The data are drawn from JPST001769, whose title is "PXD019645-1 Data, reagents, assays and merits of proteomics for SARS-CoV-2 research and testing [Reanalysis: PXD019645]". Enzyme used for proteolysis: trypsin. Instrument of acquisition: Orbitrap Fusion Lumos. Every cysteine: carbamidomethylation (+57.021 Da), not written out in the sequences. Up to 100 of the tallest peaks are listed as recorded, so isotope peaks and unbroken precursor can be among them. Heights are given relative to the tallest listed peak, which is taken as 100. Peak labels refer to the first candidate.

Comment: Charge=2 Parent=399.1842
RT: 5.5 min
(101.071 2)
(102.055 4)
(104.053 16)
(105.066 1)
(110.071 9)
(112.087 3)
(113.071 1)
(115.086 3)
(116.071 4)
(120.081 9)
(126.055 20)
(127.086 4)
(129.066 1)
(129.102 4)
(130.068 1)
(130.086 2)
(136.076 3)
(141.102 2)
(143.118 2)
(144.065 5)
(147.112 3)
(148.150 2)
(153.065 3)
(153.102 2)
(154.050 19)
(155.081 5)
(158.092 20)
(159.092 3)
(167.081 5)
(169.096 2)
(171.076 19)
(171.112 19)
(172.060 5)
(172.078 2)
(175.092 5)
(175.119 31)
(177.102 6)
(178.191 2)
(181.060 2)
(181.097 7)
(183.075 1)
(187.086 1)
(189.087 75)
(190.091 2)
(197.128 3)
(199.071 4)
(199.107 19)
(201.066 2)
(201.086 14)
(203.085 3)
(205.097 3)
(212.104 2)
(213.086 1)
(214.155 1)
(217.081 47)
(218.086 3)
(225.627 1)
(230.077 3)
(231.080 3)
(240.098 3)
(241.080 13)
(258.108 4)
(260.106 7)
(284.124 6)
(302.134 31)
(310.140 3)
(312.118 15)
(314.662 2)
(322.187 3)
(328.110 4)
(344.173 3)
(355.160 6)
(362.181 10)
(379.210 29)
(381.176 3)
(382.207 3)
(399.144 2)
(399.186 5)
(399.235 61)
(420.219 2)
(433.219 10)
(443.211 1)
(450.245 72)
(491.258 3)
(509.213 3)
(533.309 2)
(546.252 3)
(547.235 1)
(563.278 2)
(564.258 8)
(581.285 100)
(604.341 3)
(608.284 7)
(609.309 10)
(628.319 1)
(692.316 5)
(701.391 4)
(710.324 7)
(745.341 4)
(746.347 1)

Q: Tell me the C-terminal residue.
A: Arginine, written R.

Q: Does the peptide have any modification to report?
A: No, none.

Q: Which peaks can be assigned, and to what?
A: [(175.119, "y1+ +R"), (322.187, "y2+ +F"), (379.210, "y3+ +G"), (450.245, "y4+ +A"), (225.627, "y4++"), (581.285, "y5+ +M"), (710.324, "y6+ +E"), (217.081, "b2+ +SE"), (158.092, "y1-NH3+"), (362.181, "y3-NH3+"), (433.219, "y4-NH3+"), (564.258, "y5-NH3+"), (692.316, "y6-H2O+"), (199.071, "b2-H2O+"), (189.087, "a2+"), (399.186, "prec++"), (101.071, "internal AG-CO"), (129.066, "internal AG"), (175.092, "internal MA-CO"), (177.102, "internal GF-CO"), (203.085, "internal MA"), (205.097, "internal GF"), (260.106, "internal MAG"), (102.055, "imm. E"), (104.053, "imm. M"), (112.087, "imm. R-NH3"), (120.081, "imm. F"), (190.091, "a2+ M+1"), (218.086, "b2+ M+1")]

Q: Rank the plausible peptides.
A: SEMAGFR
Assignment confidence: 99%
Alternatives: none in contention

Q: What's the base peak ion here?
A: m/z 581.285: y5+, the last 5 residues (MAGFR), charge 1+.

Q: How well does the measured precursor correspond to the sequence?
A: Error in ppm: +0.1 (calculated m/z 399.1842).

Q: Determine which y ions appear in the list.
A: y1, y2, y3, y4, y5 and y6.